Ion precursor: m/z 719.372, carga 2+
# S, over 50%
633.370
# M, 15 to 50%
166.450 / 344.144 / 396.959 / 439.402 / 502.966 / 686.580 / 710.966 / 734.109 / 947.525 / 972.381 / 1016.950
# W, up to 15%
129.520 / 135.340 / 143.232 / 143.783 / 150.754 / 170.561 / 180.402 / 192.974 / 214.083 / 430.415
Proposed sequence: VEDFSNLPLTFR, 90%
PTMs: none | Formula: C66H100N16O20 | Monoisotopic mass: 1436.7300 Da | Bond coverage: 3 of 11 | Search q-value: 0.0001 | Order not fixed by the main ion series: V1-D3, S5-L7, P8-R12
Fragment ions:
ion	m/z
b3	344.144
y5	633.370
y8	947.525

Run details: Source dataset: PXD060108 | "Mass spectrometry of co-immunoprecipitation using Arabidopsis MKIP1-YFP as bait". In terms of species, the sample is from Arabidopsis thaliana. Conditions of this sample: strain: Col-0; extract: anti-YFP co-immunoprecipitate. Proteins were subjected to digestion with trypsin. For these measurements the instrument was Q Exactive. Fragment peaks have been charge-reduced to 1+ wherever their charge could be determined.